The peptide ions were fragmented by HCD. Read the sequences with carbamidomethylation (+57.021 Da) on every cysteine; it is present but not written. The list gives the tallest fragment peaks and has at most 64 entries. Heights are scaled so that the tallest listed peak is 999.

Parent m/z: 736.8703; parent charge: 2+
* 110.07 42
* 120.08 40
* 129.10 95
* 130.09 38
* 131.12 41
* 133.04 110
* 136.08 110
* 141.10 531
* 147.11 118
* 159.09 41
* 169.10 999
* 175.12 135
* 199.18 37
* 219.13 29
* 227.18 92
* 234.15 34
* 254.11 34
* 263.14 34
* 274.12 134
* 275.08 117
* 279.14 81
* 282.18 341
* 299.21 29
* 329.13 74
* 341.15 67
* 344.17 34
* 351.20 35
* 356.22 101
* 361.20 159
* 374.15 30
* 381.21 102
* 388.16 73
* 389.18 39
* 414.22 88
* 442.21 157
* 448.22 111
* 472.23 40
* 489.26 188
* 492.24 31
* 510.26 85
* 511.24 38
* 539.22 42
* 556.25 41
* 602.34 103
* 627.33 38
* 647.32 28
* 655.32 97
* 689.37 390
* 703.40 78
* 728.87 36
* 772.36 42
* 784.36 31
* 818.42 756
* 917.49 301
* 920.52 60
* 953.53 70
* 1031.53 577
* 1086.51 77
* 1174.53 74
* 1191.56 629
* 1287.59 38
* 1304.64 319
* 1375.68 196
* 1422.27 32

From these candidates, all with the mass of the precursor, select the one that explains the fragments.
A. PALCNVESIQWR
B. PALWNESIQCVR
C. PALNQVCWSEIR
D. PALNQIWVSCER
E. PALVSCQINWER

A, which is PALCNVESIQWR. For the b and y ions, the match counts are 16 for A, 6 for B, 6 for C, 6 for D and 6 for E.

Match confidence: 0.99
Explained peaks: 175.12 y1 | 361.20 y2 | 489.26 y3 | 602.34 y4 | 689.37 y5 | 818.42 y6 | 917.49 y7 | 1031.53 y8 | 1191.56 y9 | 1304.64 y10 | 1375.68 y11 | 169.10 b2 | 282.18 b3 | 442.21 b4 | 556.25 b5 | 655.32 b6 | 344.17 y2-NH3 | 472.23 y3-NH3 | 1174.53 y9-NH3 | 539.22 b5-NH3 | 141.10 a2 | 414.22 a4 | 627.33 a6 | 274.12 internal-LC | 275.08 internal-CN | 374.15 internal-CNV | 388.16 internal-LCN | 133.04 immonium C(cam) | 159.09 immonium W